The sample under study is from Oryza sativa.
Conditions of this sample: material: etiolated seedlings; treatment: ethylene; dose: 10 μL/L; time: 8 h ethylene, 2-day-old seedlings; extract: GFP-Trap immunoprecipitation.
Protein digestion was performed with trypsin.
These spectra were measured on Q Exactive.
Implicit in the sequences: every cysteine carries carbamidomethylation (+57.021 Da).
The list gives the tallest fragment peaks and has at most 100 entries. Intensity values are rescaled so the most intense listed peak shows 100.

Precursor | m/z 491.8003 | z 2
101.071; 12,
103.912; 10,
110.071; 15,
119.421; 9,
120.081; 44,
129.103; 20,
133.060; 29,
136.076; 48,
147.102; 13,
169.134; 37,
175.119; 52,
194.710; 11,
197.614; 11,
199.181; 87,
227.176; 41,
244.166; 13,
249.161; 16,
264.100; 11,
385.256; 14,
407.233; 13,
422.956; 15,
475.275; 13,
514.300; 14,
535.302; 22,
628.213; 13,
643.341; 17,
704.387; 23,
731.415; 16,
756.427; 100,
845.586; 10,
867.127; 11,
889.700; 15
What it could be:
1. LLLEEPIR | 0.99
Mods: none | Chemical formula: C45H79N11O13 | Precursor mass error: +0.2 ppm | Share of listed intensity explained: 42% | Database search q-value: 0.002 | Observed mass: 981.586 Da | Order not shown by the fragments: P6-I7
Identified fragments: 756.427: y6; 199.181: a2; 175.119: y1; 227.176: b2; 643.341: y5; 385.256: y3; 514.300: y4